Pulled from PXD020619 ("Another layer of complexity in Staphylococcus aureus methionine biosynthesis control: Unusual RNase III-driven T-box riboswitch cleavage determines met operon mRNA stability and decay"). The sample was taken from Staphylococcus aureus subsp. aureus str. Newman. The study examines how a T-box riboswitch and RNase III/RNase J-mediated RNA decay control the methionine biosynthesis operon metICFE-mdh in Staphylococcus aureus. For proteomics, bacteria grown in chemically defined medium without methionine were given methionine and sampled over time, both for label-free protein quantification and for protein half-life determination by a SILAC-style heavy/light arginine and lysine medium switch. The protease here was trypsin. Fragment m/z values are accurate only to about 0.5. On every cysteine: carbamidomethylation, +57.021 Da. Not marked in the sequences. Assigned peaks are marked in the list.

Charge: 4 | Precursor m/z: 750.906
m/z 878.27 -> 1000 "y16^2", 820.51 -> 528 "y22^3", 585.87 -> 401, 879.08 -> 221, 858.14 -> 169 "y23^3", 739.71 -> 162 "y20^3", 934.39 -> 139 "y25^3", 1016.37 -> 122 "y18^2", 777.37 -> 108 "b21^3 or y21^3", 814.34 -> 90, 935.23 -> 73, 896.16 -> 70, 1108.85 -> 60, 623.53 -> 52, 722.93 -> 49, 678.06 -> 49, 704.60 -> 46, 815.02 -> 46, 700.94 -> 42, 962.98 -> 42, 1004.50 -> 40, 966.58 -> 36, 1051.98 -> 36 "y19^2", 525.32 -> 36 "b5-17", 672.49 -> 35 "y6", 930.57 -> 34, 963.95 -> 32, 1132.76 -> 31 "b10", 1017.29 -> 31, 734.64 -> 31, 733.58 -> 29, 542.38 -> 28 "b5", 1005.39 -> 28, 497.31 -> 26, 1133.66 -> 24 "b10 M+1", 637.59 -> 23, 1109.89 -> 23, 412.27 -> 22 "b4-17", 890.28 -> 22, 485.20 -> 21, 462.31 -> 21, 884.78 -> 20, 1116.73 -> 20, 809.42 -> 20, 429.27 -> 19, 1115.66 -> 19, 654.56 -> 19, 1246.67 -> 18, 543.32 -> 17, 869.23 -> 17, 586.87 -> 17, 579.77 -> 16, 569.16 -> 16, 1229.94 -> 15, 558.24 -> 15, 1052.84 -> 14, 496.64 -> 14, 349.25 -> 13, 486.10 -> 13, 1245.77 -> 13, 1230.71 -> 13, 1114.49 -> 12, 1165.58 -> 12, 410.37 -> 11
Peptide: LSNNIEINAYIPGIGHN(+0.98)LQEHSVVLVR
Reliability: 30%
Next best: LSNNIEINAYIPGIGHNLQEHSVVLVR as its M+1 isotope (prob. 25%); LSNNIEINAYIPGIGHNLQ(+0.98)EHSVVLVR (prob. 20%); LSNNIEIN(+0.98)AYIPGIGHNLQEHSVVLVR (prob. 10%); anything else (prob. 15%)
Source protein: Small ribosomal subunit protein uS12 (rpsL, A6QEJ7); Measured neutral mass: 2999.595 Da